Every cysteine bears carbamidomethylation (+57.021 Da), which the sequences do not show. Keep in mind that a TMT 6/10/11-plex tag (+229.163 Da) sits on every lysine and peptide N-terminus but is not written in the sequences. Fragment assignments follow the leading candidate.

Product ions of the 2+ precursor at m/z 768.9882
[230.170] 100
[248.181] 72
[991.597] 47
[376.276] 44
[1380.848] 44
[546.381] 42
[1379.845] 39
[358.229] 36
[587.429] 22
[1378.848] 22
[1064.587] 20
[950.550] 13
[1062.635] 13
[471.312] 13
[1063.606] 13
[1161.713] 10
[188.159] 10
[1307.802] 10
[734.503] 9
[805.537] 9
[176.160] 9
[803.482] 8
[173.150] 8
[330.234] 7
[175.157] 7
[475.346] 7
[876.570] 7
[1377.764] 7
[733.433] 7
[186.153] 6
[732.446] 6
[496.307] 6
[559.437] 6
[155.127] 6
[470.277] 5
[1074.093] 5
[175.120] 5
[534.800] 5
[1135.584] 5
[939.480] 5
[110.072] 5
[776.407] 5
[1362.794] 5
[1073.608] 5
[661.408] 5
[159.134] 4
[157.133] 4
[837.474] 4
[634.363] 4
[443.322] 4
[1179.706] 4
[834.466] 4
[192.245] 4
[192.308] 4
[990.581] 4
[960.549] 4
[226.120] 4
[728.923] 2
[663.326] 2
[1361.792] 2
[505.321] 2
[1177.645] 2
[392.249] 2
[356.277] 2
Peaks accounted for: {"y1+": 376.28, "y2+": 475.35, "y3+": 546.38, "y4+": 661.41, "y5+": 732.45, "y6+": 803.48, "y7+": 950.55, "b1+": 587.43, "b2+": 734.50, "b3+": 805.54, "b4+": 876.57, "b5+": 991.60, "b5++": 496.31, "b6+": 1062.64, "b7+": 1161.71, "a1+": 559.44, "cleaved tag": 230.17}
Peptide: KFAADAVK
Probability correct: 0.99
PTMs: only the fixed ones | Explained intensity: 44% | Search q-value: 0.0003 | Taxon: Homo sapiens | Precursor neutral mass: 1535.962 Da | Order not fixed by the main ion series: none

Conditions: Sampled organism(s): Homo sapiens. Synovial tissue lysed in SDT buffer (SDS, Tris, DTT), trypsin digestion, TMT labelling, high pH reversed-phase fractionation into fractions, LC-MS/MS on Q Exactive. Conditions of this sample: run type: fraction series; material: synovial tissue; mixed groups: rheumatoid arthritis pools and osteoarthritis pools; extract: high pH reversed-phase peptide fraction. Proteins were digested with trypsin. The mass spectrometer used was Q Exactive, with HCD as the fragmentation method.